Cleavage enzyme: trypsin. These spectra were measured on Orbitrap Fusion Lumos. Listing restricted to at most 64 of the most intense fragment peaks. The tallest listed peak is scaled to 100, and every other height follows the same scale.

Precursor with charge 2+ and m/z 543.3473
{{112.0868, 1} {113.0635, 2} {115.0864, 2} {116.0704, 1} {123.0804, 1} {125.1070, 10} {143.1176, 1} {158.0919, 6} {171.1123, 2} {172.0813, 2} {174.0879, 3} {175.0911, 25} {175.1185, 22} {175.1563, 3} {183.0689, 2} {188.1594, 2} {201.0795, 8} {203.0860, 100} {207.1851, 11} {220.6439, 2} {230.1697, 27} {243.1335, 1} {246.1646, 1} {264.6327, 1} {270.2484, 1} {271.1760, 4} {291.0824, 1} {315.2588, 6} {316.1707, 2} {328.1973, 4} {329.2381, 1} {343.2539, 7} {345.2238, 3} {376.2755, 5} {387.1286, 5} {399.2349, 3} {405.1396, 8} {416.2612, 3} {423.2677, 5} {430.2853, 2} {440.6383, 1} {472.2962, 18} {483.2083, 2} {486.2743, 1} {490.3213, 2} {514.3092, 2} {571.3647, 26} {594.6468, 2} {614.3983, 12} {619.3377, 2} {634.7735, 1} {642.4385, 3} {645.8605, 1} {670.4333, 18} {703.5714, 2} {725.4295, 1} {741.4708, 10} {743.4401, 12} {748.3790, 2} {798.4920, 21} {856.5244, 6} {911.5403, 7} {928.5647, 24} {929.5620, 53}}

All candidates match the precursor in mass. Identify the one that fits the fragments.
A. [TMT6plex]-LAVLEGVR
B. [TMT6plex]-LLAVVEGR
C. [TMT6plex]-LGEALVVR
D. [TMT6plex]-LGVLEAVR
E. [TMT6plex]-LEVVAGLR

[TMT6plex]-LEVVAGLR, option E. Compare the matched b and y ions: 3 for A, 3 for B, 3 for C, 5 for D and 11 for E.

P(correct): 0.99
Identified fragments:
ion	m/z
Imm-R-NH3	112.09
y(1)-NH3	158.09
y(1)	175.12
tag ion	230.17
y(2)-NH3	271.18
a(1)	315.26
y(3)-NH3	328.20
b(1)	343.25
y(3)	345.22
y(4)-NH3	399.23
y(4)	416.26
b(2)	472.30
b(3)	571.36
y(6)	614.40
a(4)	642.44
b(4)	670.43
y(7)-H2O	725.43
b(5)	741.47
y(7)	743.44
b(6)	798.49